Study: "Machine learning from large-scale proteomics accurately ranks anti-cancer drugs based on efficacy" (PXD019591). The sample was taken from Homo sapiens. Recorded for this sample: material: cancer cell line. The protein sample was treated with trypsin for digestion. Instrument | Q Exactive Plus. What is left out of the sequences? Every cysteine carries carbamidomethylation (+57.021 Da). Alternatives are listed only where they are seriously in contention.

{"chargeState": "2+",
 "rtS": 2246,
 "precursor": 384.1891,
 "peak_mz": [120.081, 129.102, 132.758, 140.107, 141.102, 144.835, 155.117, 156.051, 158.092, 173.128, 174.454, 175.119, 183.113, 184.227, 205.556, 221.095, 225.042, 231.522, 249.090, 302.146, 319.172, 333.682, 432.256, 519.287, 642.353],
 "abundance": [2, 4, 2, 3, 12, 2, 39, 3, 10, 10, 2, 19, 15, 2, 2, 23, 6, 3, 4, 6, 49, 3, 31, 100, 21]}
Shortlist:
1) M(ox)TLSGSR (more likely than not)
2) M(ox)TSLGSR (less likely)
Peak annotations, taking the likeliest candidate:
158.092	y1-NH3
175.119	y1
221.095	a2
249.090	b2
302.146	y3-NH3
319.172	y3
519.287	y5